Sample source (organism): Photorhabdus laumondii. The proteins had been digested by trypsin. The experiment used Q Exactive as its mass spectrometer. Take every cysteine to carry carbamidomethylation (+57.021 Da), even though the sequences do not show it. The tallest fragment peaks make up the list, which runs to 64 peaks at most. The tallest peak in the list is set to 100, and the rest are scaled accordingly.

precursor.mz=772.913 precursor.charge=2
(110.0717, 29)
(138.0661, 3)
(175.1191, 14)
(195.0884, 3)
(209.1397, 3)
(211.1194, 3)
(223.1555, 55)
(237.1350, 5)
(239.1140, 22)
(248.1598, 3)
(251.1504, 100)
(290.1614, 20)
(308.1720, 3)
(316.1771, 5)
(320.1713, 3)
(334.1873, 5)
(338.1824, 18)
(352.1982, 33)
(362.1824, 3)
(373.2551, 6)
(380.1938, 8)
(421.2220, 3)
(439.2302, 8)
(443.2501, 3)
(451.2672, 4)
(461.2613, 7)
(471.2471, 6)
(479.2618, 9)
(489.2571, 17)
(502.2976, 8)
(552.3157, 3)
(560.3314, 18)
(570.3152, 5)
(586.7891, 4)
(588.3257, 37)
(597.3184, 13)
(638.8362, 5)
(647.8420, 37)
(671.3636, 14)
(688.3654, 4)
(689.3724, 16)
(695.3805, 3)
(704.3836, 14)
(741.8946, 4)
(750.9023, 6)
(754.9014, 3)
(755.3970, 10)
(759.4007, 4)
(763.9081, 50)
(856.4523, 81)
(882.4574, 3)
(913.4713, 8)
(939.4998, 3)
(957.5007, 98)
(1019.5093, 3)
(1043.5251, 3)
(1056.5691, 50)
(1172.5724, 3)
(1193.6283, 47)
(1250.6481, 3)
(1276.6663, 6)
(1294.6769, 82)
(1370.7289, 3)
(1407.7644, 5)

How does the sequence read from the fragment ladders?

Neutral mass 1543.811 Da (precursor m/z 772.913, 2+).

Beginning at water plus a proton (19.018), read the y ions from the C-terminus:
y1 175.1191: +156.1013 = R
y3 373.2551: +198.1360 = possibly V + V
y4 502.2976: +129.0425 = E
y? 688.3654: +186.0678 = possibly W, or A + D, or E + G
y? 759.4007: +71.0353 = A
y? 856.4523: +97.0516 = P
y? 957.5007: +101.0484 = T
y? 1056.5691: +99.0684 = V
y? 1193.6283: +137.0592 = H
y? 1294.6769: +101.0486 = T
y? 1407.7644: +113.0875 = L/I
Between the last y ion and the whole peptide (MH+): 137.05 = H

Beginning at a proton (1.007), read the b ions from the N-terminus:
b2 251.1504: +250.1431 = possibly H + L/I
b3 352.1982: +101.0478 = T
b4 489.2571: +137.0589 = H
b5 588.3257: +99.0686 = V
b6 689.3724: +101.0467 = T
b? 1043.5251: +354.1527 = a gap, left open
b? 1172.5724: +129.0473 = E
Step from the final b ion to the whole peptide (MH+ - H2O): 354.24 = a gap, left open

Together the steps give HLTHVTPA<gap 186.0678>E<gap 198.1360>R, with each open stretch written as its mass. L stands for leucine or isoleucine, which have the same mass.

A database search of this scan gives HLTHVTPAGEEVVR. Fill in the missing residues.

GE accounts for the 186.0678 gap (calc. 186.064).
VV accounts for the 198.1360 gap (calc. 198.137).
Total: 1543.811 Da calculated, 1543.811 Da from the precursor.

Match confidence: almost certain, 99%
Annotated peaks: 251.1504 b2 | 957.5007 y9 | 1294.6769 y12 | 856.4523 y8 | 223.1555 a2 | 1056.5691 y10 | 763.9081 prec-18^2 | 1193.6283 y11 | 588.3257 b5 | 647.8420 y12^2 | 352.1982 b3 | 110.0717 H immonium | 239.1140 TH internal | 338.1824 THV internal | 560.3314 a5 | 489.2571 b4 | 689.3724 b6 | 671.3636 b6-18 | 175.1191 y1 | 704.3836 y13^2 | 597.3184 y11^2 | 439.2302 THVT internal | 502.2976 y4 | 461.2613 a4 | 471.2471 b4-18 | 373.2551 y3 | 1276.6663 y12-18 | 638.8362 y12-18^2 | 237.1350 HV internal | 334.1873 b3-18 | 1407.7644 y13 | 570.3152 b5-18 | 451.2672 LTHV internal | 586.7891 b11^2 | 688.3654 y6 | 759.4007 y7 | 695.3805 y13-18^2 | 211.1194 TH-28 internal | 209.1397 HV-28 internal | 1043.5251 b10 | 320.1713 THV-18 internal | 1172.5724 b11